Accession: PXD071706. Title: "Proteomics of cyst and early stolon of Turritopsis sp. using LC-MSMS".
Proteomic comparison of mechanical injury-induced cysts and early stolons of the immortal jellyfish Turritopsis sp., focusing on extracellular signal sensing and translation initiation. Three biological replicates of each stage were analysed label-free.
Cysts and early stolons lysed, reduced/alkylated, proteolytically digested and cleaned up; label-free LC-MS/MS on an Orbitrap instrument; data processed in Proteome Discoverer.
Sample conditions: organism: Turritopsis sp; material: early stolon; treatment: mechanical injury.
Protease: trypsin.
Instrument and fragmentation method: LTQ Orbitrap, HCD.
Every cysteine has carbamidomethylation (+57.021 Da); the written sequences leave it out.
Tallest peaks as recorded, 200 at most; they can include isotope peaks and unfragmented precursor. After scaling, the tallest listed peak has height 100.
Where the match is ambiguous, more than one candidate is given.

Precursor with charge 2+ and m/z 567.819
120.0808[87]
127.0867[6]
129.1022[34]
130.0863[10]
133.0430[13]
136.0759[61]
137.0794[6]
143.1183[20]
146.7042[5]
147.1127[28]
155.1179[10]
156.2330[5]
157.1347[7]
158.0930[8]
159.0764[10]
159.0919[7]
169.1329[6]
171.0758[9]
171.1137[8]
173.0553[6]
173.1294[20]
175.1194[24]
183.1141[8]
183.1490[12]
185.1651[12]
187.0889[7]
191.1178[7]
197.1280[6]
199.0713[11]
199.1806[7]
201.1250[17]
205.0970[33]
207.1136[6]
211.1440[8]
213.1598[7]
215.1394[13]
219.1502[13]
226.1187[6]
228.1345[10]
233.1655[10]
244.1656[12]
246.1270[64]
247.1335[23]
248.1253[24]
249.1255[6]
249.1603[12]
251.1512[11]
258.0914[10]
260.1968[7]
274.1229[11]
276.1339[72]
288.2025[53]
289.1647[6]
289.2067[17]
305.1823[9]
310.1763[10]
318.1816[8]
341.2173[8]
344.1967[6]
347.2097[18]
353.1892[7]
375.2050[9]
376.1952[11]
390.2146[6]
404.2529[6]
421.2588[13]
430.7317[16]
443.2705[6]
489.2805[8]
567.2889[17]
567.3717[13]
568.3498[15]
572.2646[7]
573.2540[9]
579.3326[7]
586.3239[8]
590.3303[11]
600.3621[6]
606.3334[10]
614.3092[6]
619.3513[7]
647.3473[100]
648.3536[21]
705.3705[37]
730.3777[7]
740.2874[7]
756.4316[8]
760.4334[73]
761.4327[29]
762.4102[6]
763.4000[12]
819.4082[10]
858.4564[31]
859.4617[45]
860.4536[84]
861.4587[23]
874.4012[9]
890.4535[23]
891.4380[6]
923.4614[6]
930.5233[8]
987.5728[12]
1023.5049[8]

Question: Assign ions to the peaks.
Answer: y1 (175.1194) | y3 (289.1647) | y4 (376.1952) | y5 (489.2805) | y6 (590.3303) | y7 (647.3473) | y8 (760.4334) | y10 (930.5233) | y11 (987.5728) | b2 (205.0970) | b3 (276.1339) | b4 (375.2050) | y1-NH3 (158.0930) | b2-H2O (187.0889) | a4 (347.2097) | GAV internal (228.1345) | GAVL internal (341.2173) | imm(F) (120.0808) | y7 M+1 (648.3536) | y8 M+1 (761.4327)

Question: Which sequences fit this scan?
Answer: FGAVLGTLSGGR, near certain

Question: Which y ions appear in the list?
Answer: y1, y3, y4, y5, y6, y7, y8, y10 and y11.